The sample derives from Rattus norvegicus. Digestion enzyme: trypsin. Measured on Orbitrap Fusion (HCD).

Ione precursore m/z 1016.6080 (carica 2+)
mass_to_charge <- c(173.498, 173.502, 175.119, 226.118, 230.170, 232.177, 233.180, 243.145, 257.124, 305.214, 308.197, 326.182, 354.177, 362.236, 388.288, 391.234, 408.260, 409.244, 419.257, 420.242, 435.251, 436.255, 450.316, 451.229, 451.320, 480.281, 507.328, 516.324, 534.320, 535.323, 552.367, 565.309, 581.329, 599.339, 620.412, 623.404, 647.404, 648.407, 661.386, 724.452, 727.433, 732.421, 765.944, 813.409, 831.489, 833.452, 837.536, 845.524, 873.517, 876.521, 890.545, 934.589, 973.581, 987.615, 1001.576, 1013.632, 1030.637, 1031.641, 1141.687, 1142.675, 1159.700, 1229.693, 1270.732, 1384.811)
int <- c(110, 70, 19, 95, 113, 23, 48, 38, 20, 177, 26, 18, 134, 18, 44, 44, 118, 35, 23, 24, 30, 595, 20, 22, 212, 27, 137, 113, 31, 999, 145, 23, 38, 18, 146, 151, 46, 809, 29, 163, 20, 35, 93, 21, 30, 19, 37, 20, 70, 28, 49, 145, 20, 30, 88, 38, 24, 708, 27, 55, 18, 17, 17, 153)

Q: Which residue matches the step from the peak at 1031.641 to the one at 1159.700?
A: Measured gap 128.059 versus residue mass 128.059: a match to glutamine (Q).

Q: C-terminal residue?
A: Lysine (K)

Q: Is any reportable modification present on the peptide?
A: Yes - a TMTpro tag on the N-terminus and a TMTpro tag on K13.

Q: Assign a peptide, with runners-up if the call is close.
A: (+304.21)-MVIPQQPPLTATK(+304.21)
ID confidence: 99%

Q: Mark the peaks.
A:
  226.118 internal-PQ
  257.124 internal-QQ
  305.214 tag ion
  308.197 internal-PPL
  354.177 internal-PQQ
  408.260 a1
  409.244 internal-PPLT
  436.255 b1
  451.229 internal-PQQP
  451.320 y1
  480.281 internal-PPLTA
  507.328 a2
  516.324 y7^2
  535.323 b2
  552.367 y2
  581.329 internal-PPLTAT
  620.412 a3
  623.404 y3
  648.407 b3
  724.452 y4
  837.536 y5
  845.524 a5
  873.517 b5
  934.589 y6
  973.581 a6
  1001.576 b6
  1013.632 y7-18
  1031.641 y7
  1141.687 y8-18
  1142.675 y8-17
  1159.700 y8
  1270.732 y9-17
  1384.811 y10

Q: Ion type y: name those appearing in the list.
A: y1, y2, y3, y4, y5, y6, y7, y8 and y10.

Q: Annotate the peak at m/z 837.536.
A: m/z 837.536 is assigned as y5, that is, the last 5 residues (LTATK), charge 1+.